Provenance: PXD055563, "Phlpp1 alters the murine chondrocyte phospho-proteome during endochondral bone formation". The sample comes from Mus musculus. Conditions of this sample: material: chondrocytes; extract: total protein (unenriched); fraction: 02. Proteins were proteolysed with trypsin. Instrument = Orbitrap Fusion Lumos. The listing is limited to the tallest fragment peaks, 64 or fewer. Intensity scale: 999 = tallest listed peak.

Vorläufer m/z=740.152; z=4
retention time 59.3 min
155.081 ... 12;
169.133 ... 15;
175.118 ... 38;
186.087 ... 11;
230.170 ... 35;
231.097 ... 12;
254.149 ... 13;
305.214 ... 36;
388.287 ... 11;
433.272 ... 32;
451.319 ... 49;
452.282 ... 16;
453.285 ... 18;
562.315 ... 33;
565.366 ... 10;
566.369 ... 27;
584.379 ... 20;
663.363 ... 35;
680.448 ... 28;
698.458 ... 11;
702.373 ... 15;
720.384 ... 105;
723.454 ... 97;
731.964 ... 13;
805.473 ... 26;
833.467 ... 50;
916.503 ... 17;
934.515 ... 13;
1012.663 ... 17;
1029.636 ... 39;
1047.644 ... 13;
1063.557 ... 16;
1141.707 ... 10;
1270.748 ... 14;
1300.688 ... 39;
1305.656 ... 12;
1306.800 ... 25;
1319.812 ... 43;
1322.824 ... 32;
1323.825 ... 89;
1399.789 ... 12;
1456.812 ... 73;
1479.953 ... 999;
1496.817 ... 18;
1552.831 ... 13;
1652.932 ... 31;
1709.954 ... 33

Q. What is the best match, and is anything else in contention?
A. [TMTpro]-QETGITEGQGPVGEEEEK[TMTpro]K[TMTpro] (very strong)

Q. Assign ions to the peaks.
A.
mz,ion
720.384,b4
1456.812,y7
833.467,b5
451.319,y1
305.214,whole tag
663.363,b3
1709.954,y10
562.315,b2
433.272,b1
1652.932,y9
805.473,a5
1012.663,y3
916.503,b6-H2O
1063.557,b7
702.373,b4-H2O
1270.748,y5
254.149,int. GPV
934.515,b6
1305.656,b10
1399.789,y6
1141.707,y4

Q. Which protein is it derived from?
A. Density-regulated protein (Denr, Q9CQJ6), residues 76 to 94.